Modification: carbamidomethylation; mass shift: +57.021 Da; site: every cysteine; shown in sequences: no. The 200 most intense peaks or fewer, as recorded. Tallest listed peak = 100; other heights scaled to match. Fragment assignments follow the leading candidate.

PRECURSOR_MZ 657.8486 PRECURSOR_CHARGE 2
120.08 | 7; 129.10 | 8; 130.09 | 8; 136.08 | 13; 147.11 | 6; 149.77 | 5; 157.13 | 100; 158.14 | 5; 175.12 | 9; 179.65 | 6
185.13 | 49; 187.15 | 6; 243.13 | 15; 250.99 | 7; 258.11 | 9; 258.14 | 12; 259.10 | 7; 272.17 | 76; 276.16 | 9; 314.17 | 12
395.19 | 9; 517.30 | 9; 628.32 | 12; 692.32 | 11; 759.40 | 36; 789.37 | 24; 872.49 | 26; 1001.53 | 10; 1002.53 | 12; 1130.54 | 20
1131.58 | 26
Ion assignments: 129.10: y1-18 | 130.09: y1-17 | 147.11: y1 | 157.13: a2 | 158.14: a2 isotope | 185.13: b2 | 243.13: internal LE | 258.14: y2-18 | 276.16: y2 | 314.17: b3 | 517.30: y4 | 759.40: y6 | 872.49: y7 | 1001.53: y8 | 1002.53: y8 isotope
Peptide candidates:
1) ALEELNQQLEK | 99%
Formula: C56H95N15O21
Monoisotopic mass: 1313.6827 Da
Mass error: -0.0 ppm
Matched intensity: 56%
Cleavages seen: 7 of 10
Protein: Coiled-coil domain-containing protein 34 (CCDC34, Q96HJ3)
Residues: 164-174
Measured neutral mass: 1313.683 Da

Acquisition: The sample under study is from Homo sapiens. Sample details: extract: immunoprecipitation of PFN1. Proteolysis was carried out with trypsin. Setup: Q Exactive, HCD.